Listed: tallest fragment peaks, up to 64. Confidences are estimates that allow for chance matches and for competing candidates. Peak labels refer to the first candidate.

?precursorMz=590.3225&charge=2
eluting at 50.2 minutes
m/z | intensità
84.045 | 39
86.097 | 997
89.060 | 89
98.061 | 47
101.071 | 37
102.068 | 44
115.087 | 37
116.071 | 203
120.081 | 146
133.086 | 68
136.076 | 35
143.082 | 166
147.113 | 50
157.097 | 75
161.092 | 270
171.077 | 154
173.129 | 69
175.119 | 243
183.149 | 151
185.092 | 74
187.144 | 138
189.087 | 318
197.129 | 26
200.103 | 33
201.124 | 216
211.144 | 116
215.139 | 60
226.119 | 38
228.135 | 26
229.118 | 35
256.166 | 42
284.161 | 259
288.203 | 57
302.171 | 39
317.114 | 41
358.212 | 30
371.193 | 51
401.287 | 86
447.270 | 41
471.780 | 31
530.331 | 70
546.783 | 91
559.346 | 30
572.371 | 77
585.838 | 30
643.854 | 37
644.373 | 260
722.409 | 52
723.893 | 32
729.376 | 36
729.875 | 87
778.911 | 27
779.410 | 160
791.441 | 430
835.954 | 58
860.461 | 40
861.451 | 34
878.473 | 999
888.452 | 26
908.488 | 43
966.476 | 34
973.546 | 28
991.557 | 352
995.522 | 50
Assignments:
84.045  Imm-E-H2O
86.097  Imm-L/I
120.081  Imm-F
161.092  a2
171.077  b2-H2O
173.129  int(LS-CO)
175.119  y1
187.144  int(TL-CO)
189.087  b2
197.129  int(TL-H2O)
201.124  int(LS)
215.139  int(TL)
284.161  b3-H2O
288.203  y2
302.171  b3
371.193  b4-H2O
401.287  y3
530.331  y4
644.373  y5
791.441  y6
860.461  y7-H2O
861.451  y7-NH3
878.473  y7
973.546  y8-H2O
991.557  y8
Best match: STLSFNELLR [confident]
Chemical formula: C52H86N14O17
Mass error: +0.8 ppm
Matched intensity: 69%
Precursor neutral mass: 1178.630 Da
Residues whose order the peaks leave open: S1-T2

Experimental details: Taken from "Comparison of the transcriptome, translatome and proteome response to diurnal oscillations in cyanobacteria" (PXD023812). Species: Synechocystis sp. PCC 6803 substr. GT-I. Sample details: strain: PCC 6803 substrain GT-I; material: cells; medium: BG-11; setting: turbidostat photobioreactor, artificial day-night light regime, 7% CO2. Digestion enzyme: trypsin. For these measurements the instrument was Q Exactive HF and fragmentation was done by HCD.